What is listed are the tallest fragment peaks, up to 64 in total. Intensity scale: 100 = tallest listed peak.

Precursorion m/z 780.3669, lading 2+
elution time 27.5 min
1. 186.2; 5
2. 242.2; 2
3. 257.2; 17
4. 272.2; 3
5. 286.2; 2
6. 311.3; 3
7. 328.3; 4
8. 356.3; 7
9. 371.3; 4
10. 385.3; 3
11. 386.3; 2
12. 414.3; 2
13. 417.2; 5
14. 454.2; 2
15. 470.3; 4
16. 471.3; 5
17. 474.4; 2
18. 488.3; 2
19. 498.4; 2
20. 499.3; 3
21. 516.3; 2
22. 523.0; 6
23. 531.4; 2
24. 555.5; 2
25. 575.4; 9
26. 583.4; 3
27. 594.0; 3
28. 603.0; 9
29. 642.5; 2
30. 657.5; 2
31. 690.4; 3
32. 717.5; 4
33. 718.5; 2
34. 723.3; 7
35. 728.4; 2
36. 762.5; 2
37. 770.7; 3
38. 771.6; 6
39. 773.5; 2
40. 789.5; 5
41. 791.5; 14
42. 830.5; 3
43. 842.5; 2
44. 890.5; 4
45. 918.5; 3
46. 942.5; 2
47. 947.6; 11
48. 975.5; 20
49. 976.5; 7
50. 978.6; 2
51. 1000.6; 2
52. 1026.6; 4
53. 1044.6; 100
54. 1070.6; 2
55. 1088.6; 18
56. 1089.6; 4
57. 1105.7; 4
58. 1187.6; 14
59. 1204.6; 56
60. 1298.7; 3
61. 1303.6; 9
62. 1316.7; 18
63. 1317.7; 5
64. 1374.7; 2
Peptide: ANAVC[+57.0215]PGVTDTAMPR (prob. 99%)
Mods: carbamidomethylation on C5
Bonds covered: 11 of 14
Neutral mass: 1558.719 Da
Residues whose order the peaks leave open: A1-N2, A12-M13, P14-R15
Annotated peaks:
1. 186.2; 5 "b2+"
2. 242.2; 2 "?"
3. 257.2; 17 "b3+"
4. 272.2; 3 "y2+"
5. 286.2; 2 "?"
6. 311.3; 3 "?"
7. 328.3; 4 "a4+"
8. 356.3; 7 "b4+"
9. 371.3; 4 "?"
10. 385.3; 3 "y3-H2O+"
11. 386.3; 2 "?"
12. 414.3; 2 "?"
13. 417.2; 5 "?"
14. 454.2; 2 "?"
15. 470.3; 4 "?"
16. 471.3; 5 "?"
17. 474.4; 2 "y4+"
18. 488.3; 2 "a5+"
19. 498.4; 2 "b5-H2O+"
20. 499.3; 3 "b5-NH3+"
21. 516.3; 2 "b5+"
22. 523.0; 6 "y10++"
23. 531.4; 2 "?"
24. 555.5; 2 "?"
25. 575.4; 9 "y5+"
26. 583.4; 3 "?"
27. 594.0; 3 "?"
28. 603.0; 9 "y11++"
29. 642.5; 2 "?"
30. 657.5; 2 "?"
31. 690.4; 3 "y6+"
32. 717.5; 4 "?"
33. 718.5; 2 "?"
34. 723.3; 7 "?"
35. 728.4; 2 "?"
36. 762.5; 2 "?"
37. 770.7; 3 "?"
38. 771.6; 6 "p-H2O++"
39. 773.5; 2 "y7-H2O+"
40. 789.5; 5 "?"
41. 791.5; 14 "y7+"
42. 830.5; 3 "?"
43. 842.5; 2 "a9+"
44. 890.5; 4 "y8+"
45. 918.5; 3 "?"
46. 942.5; 2 "?"
47. 947.6; 11 "y9+"
48. 975.5; 20 "?"
49. 976.5; 7 "?"
50. 978.6; 2 "?"
51. 1000.6; 2 "?"
52. 1026.6; 4 "y10-H2O+"
53. 1044.6; 100 "y10+"
54. 1070.6; 2 "?"
55. 1088.6; 18 "?"
56. 1089.6; 4 "?"
57. 1105.7; 4 "?"
58. 1187.6; 14 "y11-NH3+"
59. 1204.6; 56 "y11+"
60. 1298.7; 3 "?"
61. 1303.6; 9 "y12+"
62. 1316.7; 18 "?"
63. 1317.7; 5 "?"
64. 1374.7; 2 "y13+"

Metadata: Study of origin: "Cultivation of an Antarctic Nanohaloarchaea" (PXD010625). Sample details: run type: fraction series; organism: Candidatus Nanohaloarchaeum antarcticus with Halorubrum lacusprofundi (enrichment co-culture); material: cells (whole cell protein extract); extract: SDS-PAGE gel slice, in-gel trypsin digest; fraction: gel slice below 52 kDa. Digested with trypsin. The mass spectrometer was Orbitrap Fusion Lumos. Fragment m/z values are accurate only to about 0.5.